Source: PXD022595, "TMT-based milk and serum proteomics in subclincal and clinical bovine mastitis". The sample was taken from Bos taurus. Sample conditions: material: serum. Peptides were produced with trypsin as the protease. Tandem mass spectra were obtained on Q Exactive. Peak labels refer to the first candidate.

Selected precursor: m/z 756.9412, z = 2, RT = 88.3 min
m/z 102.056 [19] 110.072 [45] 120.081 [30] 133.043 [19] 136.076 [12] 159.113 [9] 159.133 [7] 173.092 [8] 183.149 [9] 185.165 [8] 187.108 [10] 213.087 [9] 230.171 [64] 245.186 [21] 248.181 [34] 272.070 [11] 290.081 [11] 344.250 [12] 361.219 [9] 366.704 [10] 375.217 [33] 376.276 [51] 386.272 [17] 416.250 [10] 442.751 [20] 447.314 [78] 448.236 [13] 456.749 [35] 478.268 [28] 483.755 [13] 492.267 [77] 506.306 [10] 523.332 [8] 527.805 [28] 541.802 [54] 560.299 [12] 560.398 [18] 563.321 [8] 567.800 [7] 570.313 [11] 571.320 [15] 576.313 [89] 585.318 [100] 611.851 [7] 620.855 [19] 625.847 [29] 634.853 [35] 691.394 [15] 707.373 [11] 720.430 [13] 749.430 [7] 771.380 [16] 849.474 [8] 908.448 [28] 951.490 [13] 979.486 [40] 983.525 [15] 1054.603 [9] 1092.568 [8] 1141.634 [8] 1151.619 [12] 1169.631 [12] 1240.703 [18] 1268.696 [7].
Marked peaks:
- 245.19: y2
- 386.27: b1
- 523.33: b2
- 749.43: b4
- 456.75: b5++
- 983.53: b6
- 492.27: b6++
- 541.80: b7++
- 1169.63: b8
- 585.32: b8++
- 1268.70: b9
- 634.85: b9++
- 691.39: b10++
- 506.31: b2-NH3
- 448.24: b5-NH3++
- 483.76: b6-NH3++
- 1151.62: b8-H2O
- 576.31: b8-H2O++
- 625.85: b9-H2O++
- 1141.63: a8
- 1240.70: a9
- 159.11: internal VS-CO
- 187.11: internal VS
- 102.06: immonium E
- 110.07: immonium H
- 136.08: immonium Y
- 230.17: whole tag
Peptide call: (+229.16)-RHPEYAVSVLL
How sure: secure
Elemental formula: C67[13C]4H114N17[15N]O18 | Calculated monoisotopic mass: 1511.8663 Da | Precursor mass error: +1.0 ppm | Intensity explained: 53% | Bonds covered: 9 of 10 | Protein match: Albumin (ALB, P02769) | Position in protein: 360-370 | Species: Bos taurus | Observed mass: 1511.868 Da | Specificity: one end was not made by the enzyme | Order not fixed by the main ion series: P3-E4